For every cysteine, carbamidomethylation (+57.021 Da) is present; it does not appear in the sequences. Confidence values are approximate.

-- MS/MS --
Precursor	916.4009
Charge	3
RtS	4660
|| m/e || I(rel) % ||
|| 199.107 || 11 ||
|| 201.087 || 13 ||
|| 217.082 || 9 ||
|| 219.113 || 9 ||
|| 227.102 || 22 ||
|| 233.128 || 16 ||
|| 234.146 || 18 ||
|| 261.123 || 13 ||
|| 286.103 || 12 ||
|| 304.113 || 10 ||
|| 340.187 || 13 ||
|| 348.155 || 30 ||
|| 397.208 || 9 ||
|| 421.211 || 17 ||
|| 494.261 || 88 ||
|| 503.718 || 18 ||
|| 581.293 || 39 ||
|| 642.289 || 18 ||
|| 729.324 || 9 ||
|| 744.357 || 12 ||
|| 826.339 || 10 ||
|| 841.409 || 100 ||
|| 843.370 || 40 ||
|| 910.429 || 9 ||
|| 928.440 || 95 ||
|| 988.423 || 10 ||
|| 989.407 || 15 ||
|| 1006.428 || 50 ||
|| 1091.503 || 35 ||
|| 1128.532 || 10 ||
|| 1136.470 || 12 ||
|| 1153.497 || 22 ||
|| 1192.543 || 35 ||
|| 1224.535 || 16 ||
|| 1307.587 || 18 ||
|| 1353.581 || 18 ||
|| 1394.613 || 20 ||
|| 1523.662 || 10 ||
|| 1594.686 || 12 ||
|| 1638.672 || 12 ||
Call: PELGGGMSNYFAESDTYSPYSPYSK
Match confidence: very strong, 99%
Mods: none | Chemical formula: C123H171N27O43S | Precursor error: +2.3 ppm | Protein match: Extrinsic protein in photosystem II (Esi_0099_0089, D8LUC2) | Protein positions: 76-100 | Species: Ectocarpus siliculosus | Measured neutral mass: 2746.181 Da | Specificity: one end was not made by the enzyme
Peak assignments: y2 (234.15), y3(2+) (199.11), y4 (494.26), y5 (581.29), y6 (744.36), y7 (841.41), y7(2+) (421.21), y8 (928.44), y9 (1091.50), y10 (1192.54), y11 (1307.59), y12 (1394.61), y13 (1523.66), y14 (1594.69), b2 (227.10), b3 (340.19), b4 (397.21), b7 (642.29), b8 (729.32), b9 (843.37), b10 (1006.43), b11 (1153.50), b12 (1224.54), b13 (1353.58), y8-H2O (910.43), b9-NH3 (826.34), b10-H2O (988.42), b10-NH3 (989.41), b11-NH3 (1136.47), b16-H2O (1638.67), AE internal (201.09), ES internal (217.08), FA internal (219.11), PY-CO internal (233.13), PY internal (261.12), SDT-H2O internal (286.10), SDT internal (304.11), FAE internal (348.16)

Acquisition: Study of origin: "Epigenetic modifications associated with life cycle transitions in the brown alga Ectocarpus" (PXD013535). Organism of origin: Ectocarpus siliculosus. Recorded for this sample: strain: Ec32; material: histones from isolated nuclei; extract: acid-extracted histones, SDS-PAGE gel band, protease digest. Proteolytic enzyme: trypsin. Acquisition details: instrument Q Exactive HF-X, fragmentation HCD.